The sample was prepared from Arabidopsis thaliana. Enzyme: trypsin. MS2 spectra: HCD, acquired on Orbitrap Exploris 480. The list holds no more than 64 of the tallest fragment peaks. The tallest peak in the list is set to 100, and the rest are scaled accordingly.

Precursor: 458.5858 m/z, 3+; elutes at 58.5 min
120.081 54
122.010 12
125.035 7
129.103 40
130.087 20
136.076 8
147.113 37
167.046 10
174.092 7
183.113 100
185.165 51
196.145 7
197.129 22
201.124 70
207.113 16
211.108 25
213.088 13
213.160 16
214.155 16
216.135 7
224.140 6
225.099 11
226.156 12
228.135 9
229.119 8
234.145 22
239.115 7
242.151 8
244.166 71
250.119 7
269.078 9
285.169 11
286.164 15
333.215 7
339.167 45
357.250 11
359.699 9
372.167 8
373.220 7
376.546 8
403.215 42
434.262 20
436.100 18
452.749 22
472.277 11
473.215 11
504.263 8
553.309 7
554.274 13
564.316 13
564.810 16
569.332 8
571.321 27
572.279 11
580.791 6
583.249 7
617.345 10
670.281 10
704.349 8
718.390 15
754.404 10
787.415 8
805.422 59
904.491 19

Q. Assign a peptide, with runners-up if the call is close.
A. EVQLVSFHTVSK (99%)

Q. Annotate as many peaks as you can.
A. 201.12 -> a2; 805.42 -> y7; 120.08 -> imm F; 185.17 -> internal LV-CO; 339.17 -> b3-H2O; 403.22 -> y7^2; 129.10 -> y1-H2O; 147.11 -> y1; 571.32 -> y5; 211.11 -> b2-H2O; 234.15 -> y2; 452.75 -> y8^2; 130.09 -> y1-NH3; 434.26 -> y4; 904.49 -> y8; 564.81 -> y10-NH3^2; 214.16 -> internal QL-CO; 213.16 -> internal LV; 286.16 -> y5^2; 718.39 -> y6; 564.32 -> y10-H2O^2; 473.22 -> internal SFHT; 359.70 -> y6^2; 228.14 -> internal VQ; 569.33 -> b5; 372.17 -> internal SFH; 229.12 -> b2; 242.15 -> internal QL; 787.42 -> y7-H2O; 333.22 -> y3; 239.12 -> internal HT; 216.14 -> y2-H2O; 553.31 -> y5-H2O

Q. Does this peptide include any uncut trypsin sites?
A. No site was missed.